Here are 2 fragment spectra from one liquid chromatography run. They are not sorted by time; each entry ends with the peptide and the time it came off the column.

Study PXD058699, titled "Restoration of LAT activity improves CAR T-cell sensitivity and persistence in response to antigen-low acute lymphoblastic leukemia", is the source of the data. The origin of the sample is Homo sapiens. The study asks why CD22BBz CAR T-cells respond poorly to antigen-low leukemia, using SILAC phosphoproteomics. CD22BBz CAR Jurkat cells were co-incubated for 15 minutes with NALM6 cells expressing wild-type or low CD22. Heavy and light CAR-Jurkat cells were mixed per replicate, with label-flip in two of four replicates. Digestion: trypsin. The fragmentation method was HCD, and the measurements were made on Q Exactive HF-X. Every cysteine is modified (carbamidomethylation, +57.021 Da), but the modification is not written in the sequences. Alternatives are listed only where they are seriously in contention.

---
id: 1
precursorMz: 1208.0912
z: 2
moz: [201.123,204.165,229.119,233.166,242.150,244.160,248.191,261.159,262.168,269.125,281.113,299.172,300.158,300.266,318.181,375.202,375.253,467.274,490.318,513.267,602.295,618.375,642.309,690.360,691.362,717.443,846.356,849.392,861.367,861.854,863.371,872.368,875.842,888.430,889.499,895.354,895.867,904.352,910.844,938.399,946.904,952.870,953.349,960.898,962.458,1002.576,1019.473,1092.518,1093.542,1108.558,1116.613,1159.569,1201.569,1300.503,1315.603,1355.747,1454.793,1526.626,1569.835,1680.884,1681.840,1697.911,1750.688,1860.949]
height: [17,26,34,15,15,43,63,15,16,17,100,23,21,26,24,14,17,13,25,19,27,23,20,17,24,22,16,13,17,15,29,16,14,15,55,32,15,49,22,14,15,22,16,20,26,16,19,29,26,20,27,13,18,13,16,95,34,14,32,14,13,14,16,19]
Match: GLQGTYQDVGS[Phospho]LNIGDVQLEK[Label:2H(4)]P - confident, 99%
Assignments:
248.191	y2
490.318	y4
618.375	y5
717.443	y6
889.499	y8
1002.576	y9
1116.613	y10
299.172	b3
962.458	b9
1019.473	b10
1355.747	y13-H3PO4
1569.835	y15-H3PO4
1697.911	y16-H3PO4
1860.949	y17-H3PO4
602.295	b6-H2O
846.356	b8-NH3
375.253	internal LEK[Label:2H(4)]
Recorded at 111.2 min

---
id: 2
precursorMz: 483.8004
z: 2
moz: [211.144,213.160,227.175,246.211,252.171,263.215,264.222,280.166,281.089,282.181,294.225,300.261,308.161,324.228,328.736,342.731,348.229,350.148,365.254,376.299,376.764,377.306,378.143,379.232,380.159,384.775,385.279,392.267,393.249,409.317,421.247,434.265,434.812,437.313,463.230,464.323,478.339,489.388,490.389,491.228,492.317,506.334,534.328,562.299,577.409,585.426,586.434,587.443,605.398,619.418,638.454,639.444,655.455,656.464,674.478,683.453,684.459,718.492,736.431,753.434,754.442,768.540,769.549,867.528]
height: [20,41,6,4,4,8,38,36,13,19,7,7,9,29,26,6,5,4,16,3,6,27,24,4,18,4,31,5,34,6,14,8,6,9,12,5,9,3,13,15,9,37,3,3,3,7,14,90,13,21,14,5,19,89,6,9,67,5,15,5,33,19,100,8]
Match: VLS[Phospho]PLIIK[Label:2H(4)] - confident, 99%
Assignments:
264.222	y2
377.306	y3
490.389	y4
587.443	y5
294.225	y5++
754.442	y6
867.528	y7
434.265	y7++
213.160	b2
380.159	b3
246.211	y2-H2O
656.464	y6-H3PO4
736.431	y6-H2O
328.736	y6-H3PO4++
769.549	y7-H3PO4
385.279	y7-H3PO4++
282.181	b3-H3PO4
379.232	b4-H3PO4
492.317	b5-H3PO4
605.398	b6-H3PO4
718.492	b7-H3PO4
434.812	parent-H3PO4++
211.144	internal PL
227.175	internal LI
281.089	internal LS[Phospho]
324.228	internal PLI
378.143	internal LS[Phospho]P
437.313	internal PLII
491.228	internal LS[Phospho]PL
Recorded at 95.4 min